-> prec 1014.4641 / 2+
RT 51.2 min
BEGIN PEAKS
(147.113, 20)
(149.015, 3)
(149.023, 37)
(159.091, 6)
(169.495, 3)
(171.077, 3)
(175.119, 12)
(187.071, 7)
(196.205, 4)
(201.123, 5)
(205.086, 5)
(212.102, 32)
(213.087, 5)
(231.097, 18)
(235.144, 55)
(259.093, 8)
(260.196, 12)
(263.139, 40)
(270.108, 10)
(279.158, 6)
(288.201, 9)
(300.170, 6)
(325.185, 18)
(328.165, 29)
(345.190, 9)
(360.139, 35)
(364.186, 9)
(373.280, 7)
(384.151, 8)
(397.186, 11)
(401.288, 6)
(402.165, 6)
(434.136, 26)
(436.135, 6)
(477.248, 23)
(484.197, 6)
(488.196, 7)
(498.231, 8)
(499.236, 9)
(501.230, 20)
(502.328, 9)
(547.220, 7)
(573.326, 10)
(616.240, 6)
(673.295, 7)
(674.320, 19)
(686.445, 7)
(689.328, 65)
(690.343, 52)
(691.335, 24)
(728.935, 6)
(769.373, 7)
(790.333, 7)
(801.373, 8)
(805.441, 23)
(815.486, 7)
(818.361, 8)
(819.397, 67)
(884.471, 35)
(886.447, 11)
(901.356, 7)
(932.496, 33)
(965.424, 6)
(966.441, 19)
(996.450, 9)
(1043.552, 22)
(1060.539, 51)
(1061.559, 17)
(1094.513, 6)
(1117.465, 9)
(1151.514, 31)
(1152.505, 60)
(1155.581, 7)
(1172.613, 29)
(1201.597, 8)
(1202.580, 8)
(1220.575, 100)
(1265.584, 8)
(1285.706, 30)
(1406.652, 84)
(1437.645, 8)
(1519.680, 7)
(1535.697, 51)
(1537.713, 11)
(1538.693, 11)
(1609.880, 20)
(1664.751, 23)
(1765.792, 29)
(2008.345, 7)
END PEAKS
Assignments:
  159.091 imm W
  175.119 y1
  235.144 a2
  263.139 b2
  288.201 y2
  360.139 int(TEE)
  364.186 b3
  401.288 y3
  790.333 b6-H2O
  819.397 y6
  932.496 y7
  1060.539 y8
  1202.580 y9-H2O
  1220.575 y9
  1406.652 y10
  1535.697 y11
  1664.751 y12
  1765.792 y13
Matches:
1) YVTEEWC(+57.02)QIEC(+57.02)ELLR 99%
Mods: carbamidomethylation on C7 and carbamidomethylation on C11
Monoisotopic mass: 2026.9128 Da
Precursor error: +0.4 ppm
Bond coverage: 11 of 14
Protein match: WD repeat and FYVE domain-containing protein 3 (WDFY3, Q8IZQ1)
Protein positions: 2339-2353
Measured neutral mass: 2026.914 Da
Order not shown by the fragments: Y1-V2, E10-E12

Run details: Organism of origin: Homo sapiens. Deep proteome profiling of two hepatocellular carcinoma cell lines, Hep3B and MHCC97H, for the Chinese Human Proteome Project covering chromosomes 1, 8 and 20. Each cell line lysate was digested and separated into 24 fractions, and each was analysed in two technical replicates. Experimental condition: run type: fraction series; strain: Hep3B; material: cells; health: hepatocellular carcinoma; method: Q Exactive, data-dependent LC-MS/MS; fraction: fraction 5. MS2 fragmentation method: HCD.